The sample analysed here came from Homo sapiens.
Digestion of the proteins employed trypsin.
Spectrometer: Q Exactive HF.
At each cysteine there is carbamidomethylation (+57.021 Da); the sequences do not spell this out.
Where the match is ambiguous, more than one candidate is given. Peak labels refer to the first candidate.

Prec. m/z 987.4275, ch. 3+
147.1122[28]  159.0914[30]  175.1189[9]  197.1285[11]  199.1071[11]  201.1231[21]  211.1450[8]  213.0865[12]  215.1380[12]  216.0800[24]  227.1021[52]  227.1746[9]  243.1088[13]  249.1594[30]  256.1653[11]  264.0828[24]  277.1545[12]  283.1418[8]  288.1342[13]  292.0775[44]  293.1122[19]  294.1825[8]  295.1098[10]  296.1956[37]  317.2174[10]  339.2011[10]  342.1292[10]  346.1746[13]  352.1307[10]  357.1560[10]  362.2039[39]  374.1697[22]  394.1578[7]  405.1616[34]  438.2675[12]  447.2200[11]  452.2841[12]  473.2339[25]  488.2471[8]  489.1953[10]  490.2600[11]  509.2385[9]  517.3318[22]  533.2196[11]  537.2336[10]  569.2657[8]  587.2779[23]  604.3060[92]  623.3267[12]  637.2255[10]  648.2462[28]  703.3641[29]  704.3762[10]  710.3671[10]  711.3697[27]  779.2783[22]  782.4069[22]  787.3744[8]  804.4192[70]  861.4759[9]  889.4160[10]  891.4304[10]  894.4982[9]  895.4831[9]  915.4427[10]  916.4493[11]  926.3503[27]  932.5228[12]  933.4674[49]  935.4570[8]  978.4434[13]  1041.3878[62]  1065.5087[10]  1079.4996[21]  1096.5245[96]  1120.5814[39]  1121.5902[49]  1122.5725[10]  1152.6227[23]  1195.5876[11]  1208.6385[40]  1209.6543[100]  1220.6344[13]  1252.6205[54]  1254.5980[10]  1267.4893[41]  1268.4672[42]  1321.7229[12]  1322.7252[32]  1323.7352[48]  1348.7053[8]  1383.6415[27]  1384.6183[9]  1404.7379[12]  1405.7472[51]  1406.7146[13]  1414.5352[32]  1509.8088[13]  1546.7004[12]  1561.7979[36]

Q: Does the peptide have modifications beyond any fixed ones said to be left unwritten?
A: No, there is none to report.

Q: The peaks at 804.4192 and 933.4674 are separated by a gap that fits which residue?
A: The spacing of 129.0482 matches glutamate (E), whose residue mass is 129.0426.

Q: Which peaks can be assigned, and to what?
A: 147.11 = y1 +K; 362.20 = y3 +NT; 490.26 = y4 +Q; 604.31 = y5 +N; 703.36 = y6 +V; 804.42 = y7 +T; 933.47 = y8 +E; 1096.52 = y9 +Y; 1195.59 = y10 +V; 1252.62 = y11 +G; 1383.64 = y12 +M; 1546.70 = y13 +Y; 292.08 = b2 +CM; 405.16 = b3 +I; 533.22 = b4 +Q; 648.25 = b5 +D; 779.28 = b6 +M; 926.35 = b7 +F; 1041.39 = b8 +D; 1267.49 = b10 +PE; 1414.54 = b11 +F; 473.23 = y4-NH3; 587.28 = y5-NH3; 915.44 = y8-H2O; 916.45 = y8-NH3; 1079.50 = y9-NH3; 264.08 = a2; 199.11 = int. PE-CO; 201.12 = int. TV; 213.09 = int. DP; 227.10 = int. PE; 243.11 = int. NQ; 288.13 = int. MGV; 293.11 = int. YE; 295.11 = int. YM; 342.13 = int. DPE; 352.13 = int. YMG; 374.17 = int. PEF; 394.16 = int. YET; 489.20 = int. FDPE; 537.23 = int. PEFY

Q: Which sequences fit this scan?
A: CMIQDMFDPEFYMGVYETVNQNTK, 99%